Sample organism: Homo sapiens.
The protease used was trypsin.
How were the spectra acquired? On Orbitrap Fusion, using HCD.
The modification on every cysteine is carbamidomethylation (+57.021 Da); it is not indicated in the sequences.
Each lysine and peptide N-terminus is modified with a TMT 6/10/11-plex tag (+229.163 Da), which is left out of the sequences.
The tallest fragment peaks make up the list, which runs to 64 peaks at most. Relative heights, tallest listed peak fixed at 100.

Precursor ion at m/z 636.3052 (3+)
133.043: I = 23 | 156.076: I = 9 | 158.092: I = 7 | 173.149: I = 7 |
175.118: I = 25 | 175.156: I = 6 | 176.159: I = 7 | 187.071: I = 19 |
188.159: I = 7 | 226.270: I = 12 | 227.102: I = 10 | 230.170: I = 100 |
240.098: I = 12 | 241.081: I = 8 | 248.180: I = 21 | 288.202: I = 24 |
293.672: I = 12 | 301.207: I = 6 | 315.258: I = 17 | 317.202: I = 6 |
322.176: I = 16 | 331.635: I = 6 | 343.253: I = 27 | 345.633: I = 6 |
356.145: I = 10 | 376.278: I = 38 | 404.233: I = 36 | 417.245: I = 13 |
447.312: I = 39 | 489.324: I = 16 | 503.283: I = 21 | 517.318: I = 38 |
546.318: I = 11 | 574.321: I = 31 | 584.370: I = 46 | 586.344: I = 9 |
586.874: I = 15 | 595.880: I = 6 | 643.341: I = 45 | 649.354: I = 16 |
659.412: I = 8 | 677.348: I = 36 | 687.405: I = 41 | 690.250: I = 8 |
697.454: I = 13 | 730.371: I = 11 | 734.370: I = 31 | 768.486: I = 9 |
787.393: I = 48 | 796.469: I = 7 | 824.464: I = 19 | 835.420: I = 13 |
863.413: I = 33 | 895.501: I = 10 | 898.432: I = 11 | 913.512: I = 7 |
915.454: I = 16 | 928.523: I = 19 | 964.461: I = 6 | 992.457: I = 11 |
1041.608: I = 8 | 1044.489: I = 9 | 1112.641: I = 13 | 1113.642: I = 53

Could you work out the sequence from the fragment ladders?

Precursor (3+) at m/z 636.3052: neutral mass 1905.894 Da.

Series: y; read from: C-terminus; start: water plus a proton (19.018):
y1 175.118: +156.100 = R
y2 288.202: +113.084 = L/I
y3 417.245: +129.043 = E
y5 643.341: +226.096 = perhaps E + P (order unknown)
y6 730.371: +87.030 = S
y7 787.393: +57.022 = G
y8 915.454: +128.061 = Q
y9 1044.489: +129.035 = E
From the last y ion to the intact peptide (MH+): 862.41 = residues not identified by this step

In the b series, reading runs from the N-terminus and begins at a proton (1.007):
b1 317.202: +316.195 = S with the terminal +229.16
b2 404.233: +87.031 = S
b3 517.318: +113.085 = L/I
b4 677.348: +160.030 = C(+57.02)
b5 734.370: +57.022 = G
b6 863.413: +129.043 = E
b7 992.457: +129.044 = E

Result: SSLCGEEQGS[gap 226.096]ELR, incomplete where a mass is shown. L = Leu or Ile.

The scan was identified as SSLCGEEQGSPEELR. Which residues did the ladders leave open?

PE accounts for the 226.096 gap (calc. 226.095).
Peptide mass: 1905.894 Da (calculated).

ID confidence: near certain
Peak identities:
ion	m/z
immonium C(cam)	133.043
y1-NH3	158.092
y1	175.118
whole tag	230.170
y2	288.202
b1	317.202
y5(2+)	322.176
int. PEE	356.145
b2	404.233
y3	417.245
a3	489.324
b3	517.318
y5	643.341
a4	649.354
b4	677.348
y6	730.371
b5	734.370
y7	787.393
a6	835.420
b6	863.413
y8-NH3	898.432
y8	915.454
a7	964.461
b7	992.457
y9	1044.489